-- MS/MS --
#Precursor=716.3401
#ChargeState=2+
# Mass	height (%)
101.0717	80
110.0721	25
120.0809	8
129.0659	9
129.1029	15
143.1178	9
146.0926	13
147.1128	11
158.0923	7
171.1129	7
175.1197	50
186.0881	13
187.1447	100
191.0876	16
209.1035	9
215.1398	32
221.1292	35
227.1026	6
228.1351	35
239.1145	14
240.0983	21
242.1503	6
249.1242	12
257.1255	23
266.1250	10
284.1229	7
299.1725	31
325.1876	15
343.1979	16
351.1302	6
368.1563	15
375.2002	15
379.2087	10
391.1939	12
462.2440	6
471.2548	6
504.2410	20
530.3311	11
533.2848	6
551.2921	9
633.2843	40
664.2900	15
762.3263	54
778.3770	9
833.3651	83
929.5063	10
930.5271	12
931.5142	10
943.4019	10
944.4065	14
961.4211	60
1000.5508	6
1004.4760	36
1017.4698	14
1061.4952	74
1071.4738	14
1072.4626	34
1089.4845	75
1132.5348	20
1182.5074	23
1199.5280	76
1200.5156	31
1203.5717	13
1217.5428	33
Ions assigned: 101.0717 [Imm-Q], 158.0923 [y1-NH3], 175.1197 [y1], 187.1447 [a2], 215.1398 [b2], 242.1503 [int. LQ], 257.1255 [int. QQ], 325.1876 [b3-H2O], 343.1979 [b3], 375.2002 [y3], 471.2548 [b4], 504.2410 [y4], 633.2843 [y5], 762.3263 [y6], 833.3651 [y7], 943.4019 [y8-H2O], 944.4065 [y8-NH3], 961.4211 [y8], 1071.4738 [y9-H2O], 1072.4626 [y9-NH3], 1089.4845 [y9], 1199.5280 [y10-H2O], 1200.5156 [y10-NH3], 1217.5428 [y10]
Candidates: {"TLQQQAEEEAER": "99%"}
Modifications: none; Elemental formula: C57H94N18O25; Matched intensity: 59%

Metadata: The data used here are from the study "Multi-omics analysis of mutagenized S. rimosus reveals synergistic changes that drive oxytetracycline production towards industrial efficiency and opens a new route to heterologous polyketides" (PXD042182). The material is from Streptomyces rimosus subsp. rimosus. Experimental condition: material: cells. Protease: trypsin. Instrument: Q Exactive HF. These are deconvoluted peaks, so an ion of higher charge, the precursor included, can appear at its 1+ m/z.